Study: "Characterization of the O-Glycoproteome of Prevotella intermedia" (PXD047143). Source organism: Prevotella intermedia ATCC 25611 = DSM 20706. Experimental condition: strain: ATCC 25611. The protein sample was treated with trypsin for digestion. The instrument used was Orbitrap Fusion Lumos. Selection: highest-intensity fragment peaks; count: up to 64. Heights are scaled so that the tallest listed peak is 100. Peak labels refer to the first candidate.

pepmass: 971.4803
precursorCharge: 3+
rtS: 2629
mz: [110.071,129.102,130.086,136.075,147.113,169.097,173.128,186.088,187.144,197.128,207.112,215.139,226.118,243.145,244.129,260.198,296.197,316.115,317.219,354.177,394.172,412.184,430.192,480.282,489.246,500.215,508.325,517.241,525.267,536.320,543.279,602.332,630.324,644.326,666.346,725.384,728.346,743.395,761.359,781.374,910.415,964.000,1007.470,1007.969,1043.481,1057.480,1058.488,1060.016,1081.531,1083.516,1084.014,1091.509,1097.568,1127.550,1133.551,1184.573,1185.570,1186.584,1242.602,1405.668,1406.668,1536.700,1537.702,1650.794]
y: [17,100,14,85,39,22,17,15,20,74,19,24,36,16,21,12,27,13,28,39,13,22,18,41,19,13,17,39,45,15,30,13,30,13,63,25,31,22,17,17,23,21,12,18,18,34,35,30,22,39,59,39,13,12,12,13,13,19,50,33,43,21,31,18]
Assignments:
147.113: y1
260.198: y2
317.219: y3
1185.570: y20++
1242.602: y21++
215.139: b2
543.279: b5
1184.573: b20++
129.102: y1-H2O
130.086: y1-NH3
197.128: b2-H2O
1058.488: b18-H2O++
187.144: a2
110.071: imm(H)
Proposed peptide: ITGR(+0.98)NMLLWDGGC(+57.02)HVHERFSVEGIK (unlikely) / ITGRN(+0.98)MLLWDGGC(+57.02)HVHERFSVEGIK (unlikely)